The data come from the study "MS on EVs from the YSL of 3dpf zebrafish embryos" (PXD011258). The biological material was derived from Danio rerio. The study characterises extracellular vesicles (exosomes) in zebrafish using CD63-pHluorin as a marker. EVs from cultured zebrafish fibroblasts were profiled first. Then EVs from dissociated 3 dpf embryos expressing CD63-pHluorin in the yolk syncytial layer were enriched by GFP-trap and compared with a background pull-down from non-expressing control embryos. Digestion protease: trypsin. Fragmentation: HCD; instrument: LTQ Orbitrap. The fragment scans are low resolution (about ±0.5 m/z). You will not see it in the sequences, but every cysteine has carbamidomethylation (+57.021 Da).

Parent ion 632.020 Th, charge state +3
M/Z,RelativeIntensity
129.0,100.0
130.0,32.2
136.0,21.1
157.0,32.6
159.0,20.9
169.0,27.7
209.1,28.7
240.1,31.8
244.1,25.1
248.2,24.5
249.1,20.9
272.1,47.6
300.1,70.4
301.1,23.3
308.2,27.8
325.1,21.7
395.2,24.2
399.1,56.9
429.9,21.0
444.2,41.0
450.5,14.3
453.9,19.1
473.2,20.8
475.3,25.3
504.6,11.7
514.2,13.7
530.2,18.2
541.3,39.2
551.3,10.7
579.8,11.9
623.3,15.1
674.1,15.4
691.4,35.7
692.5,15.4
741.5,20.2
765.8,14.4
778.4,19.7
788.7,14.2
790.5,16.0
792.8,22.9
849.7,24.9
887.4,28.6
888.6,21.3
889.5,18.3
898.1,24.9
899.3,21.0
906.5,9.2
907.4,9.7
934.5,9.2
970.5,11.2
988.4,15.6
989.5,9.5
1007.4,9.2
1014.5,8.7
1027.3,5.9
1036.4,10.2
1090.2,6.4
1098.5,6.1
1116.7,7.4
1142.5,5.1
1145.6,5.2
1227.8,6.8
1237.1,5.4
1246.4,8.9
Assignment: [+26.0157]-LCVLHEKTPVSEKVTK
Estimated confidence: fairly confident
Protein match: Albumin (ALB, P02769)
Position in protein: 483-498
Taxon: Bos taurus
Precursor neutral mass: 1893.038 Da
Stretches of unproven order: L1-C2, L4-H5, S11-E12, K13-V14, T15-K16
Annotation: 129.0 [y1-H2O]; 248.2 [y2]; 272.1 [a2]; 300.1 [b2]; 325.1 [b5 2+]; 399.1 [b3]; 444.2 [y8 2+]; 453.9 [b7 2+]; 475.3 [y4]; 504.6 [b8 2+]; 623.3 [y11 2+]; 691.4 [y6]; 692.5 [y6 iso1]; 778.4 [b6]; 790.5 [y7]; 887.4 [y8]; 906.5 [b7]; 970.5 [y9-H2O]; 988.4 [y9]; 1007.4 [b8]; 1098.5 [y10-H2O]; 1116.7 [y10]